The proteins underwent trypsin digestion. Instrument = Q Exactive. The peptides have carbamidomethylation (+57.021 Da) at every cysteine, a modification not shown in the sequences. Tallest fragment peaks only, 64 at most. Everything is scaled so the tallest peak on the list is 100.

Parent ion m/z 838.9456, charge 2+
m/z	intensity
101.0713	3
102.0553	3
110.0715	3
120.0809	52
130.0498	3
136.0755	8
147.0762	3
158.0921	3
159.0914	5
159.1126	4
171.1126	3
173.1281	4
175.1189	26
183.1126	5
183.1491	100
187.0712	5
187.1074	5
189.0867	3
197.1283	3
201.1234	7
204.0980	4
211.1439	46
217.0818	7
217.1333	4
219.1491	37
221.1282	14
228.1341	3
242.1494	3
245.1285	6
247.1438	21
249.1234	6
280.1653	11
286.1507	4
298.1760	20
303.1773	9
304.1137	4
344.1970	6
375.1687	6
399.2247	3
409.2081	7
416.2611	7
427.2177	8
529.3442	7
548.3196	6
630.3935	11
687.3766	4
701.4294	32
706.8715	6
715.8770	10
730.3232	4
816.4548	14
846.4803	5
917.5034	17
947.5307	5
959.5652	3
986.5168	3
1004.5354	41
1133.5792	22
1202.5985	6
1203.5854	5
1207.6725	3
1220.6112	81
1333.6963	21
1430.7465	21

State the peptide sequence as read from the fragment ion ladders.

Precursor: m/z 838.9456; charge: 2+; neutral mass: 1675.877 Da.

The y series is read from the C-terminus and starts from water plus a proton (19.018):
y1 175.1189: +156.1011 = R
y2 303.1773: +128.0584 = Q
y3 416.2611: +113.0838 = L/I
y4 529.3442: +113.0831 = L/I
y5 630.3935: +101.0493 = T
y6 701.4294: +71.0359 = A
y7 816.4548: +115.0254 = D
y8 917.5034: +101.0486 = T
y9 1004.5354: +87.0320 = S
y10 1133.5792: +129.0438 = E
y11 1220.6112: +87.0320 = S
y12 1333.6963: +113.0851 = L/I
y13 1430.7465: +97.0502 = P
Last y -> MH+ (whole peptide): 246.14 = a gap that fits F + V (order open)

Reading the b ions from the N-terminus, with a proton (1.007) as the start:
b2 247.1438: +246.1365 = a gap that fits F + V (order open)
b3 344.1970: +97.0532 = P

These singly charged ions give only part of the sequence: <gap 246.1365>PLSESTDATLLQR. Mass does not tell L from I, so L stands for either.

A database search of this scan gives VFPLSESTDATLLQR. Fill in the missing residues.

246.1365 = VF (calculated 246.137)
The whole peptide comes to 1675.878 Da, against 1675.877 measured.

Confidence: confident
Assignments: imm. Q = 101.0713, imm. E = 102.0553, imm. F = 120.0809, y1-NH3 = 158.0921, internal-LS-CO = 173.1281, y1 = 175.1189, internal-LS-H2O = 183.1126, internal-PL-CO = 183.1491, internal-DA = 187.0712, internal-ST = 189.0867, internal-LS = 201.1234, internal-PL = 211.1439, internal-SE = 217.0818, internal-FP-CO = 217.1333, a2 = 219.1491, internal-LQ = 242.1494, internal-FP = 245.1285, b2 = 247.1438, internal-PLS-H2O = 280.1653, y2-NH3 = 286.1507, internal-PLS = 298.1760, y2 = 303.1773, internal-SES = 304.1137, b3 = 344.1970, y3 = 416.2611, internal-PLSE = 427.2177, y4 = 529.3442, y5 = 630.3935, y6 = 701.4294, y13-H2O++ = 706.8715, y13++ = 715.8770, y7 = 816.4548, y8 = 917.5034, y9-H2O = 986.5168, y9 = 1004.5354, y10 = 1133.5792, y11-H2O = 1202.5985, y11-NH3 = 1203.5854, y11 = 1220.6112, y12 = 1333.6963, y13 = 1430.7465